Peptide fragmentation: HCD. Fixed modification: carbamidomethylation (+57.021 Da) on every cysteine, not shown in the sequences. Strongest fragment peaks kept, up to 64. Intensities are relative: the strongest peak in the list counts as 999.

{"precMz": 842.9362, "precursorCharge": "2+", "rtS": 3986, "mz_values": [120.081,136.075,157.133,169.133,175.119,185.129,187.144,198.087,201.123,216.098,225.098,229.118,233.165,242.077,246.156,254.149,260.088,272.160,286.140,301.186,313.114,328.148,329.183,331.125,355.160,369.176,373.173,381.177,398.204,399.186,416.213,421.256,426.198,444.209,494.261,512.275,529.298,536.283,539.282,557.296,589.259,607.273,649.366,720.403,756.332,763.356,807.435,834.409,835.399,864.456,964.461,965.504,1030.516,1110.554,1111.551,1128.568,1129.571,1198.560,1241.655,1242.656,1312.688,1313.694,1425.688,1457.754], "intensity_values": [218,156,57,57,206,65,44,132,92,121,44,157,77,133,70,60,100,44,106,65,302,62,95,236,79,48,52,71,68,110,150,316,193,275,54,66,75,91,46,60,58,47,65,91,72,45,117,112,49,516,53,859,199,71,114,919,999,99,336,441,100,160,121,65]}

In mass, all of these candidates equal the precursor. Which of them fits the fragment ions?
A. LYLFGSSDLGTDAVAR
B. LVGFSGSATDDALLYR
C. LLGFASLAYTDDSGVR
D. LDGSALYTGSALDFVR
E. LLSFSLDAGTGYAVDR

D - LDGSALYTGSALDFVR.

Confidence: 99%
What each peak is: {"175.119": "y1 +R", "421.256": "y3 +FV", "536.283": "y4 +D", "649.366": "y5 +L", "720.403": "y6 +A", "807.435": "y7 +S", "864.456": "y8 +G", "965.504": "y9 +T", "1128.568": "y10 +Y", "1241.655": "y11 +L", "1312.688": "y12 +A", "229.118": "b2 +LD", "286.140": "b3 +G", "373.173": "b4 +S", "444.209": "b5 +A", "557.296": "b6 +L", "1110.554": "y10-H2O", "1111.551": "y10-NH3", "355.160": "b4-H2O", "426.198": "b5-H2O", "539.282": "b6-H2O", "201.123": "a2", "416.213": "a5", "529.298": "a6", "157.133": "AL-CO internal", "185.129": "AL internal", "198.087": "GSA-H2O internal", "216.098": "GSA internal", "242.077": "DGS-H2O internal", "254.149": "SAL-H2O internal", "260.088": "DGS internal", "272.160": "SAL internal", "329.183": "GSAL internal", "331.125": "DGSA internal", "120.081": "imm. F", "136.075": "imm. Y", "1129.571": "y10 isotope", "1242.656": "y11 isotope", "1313.694": "y12 isotope"}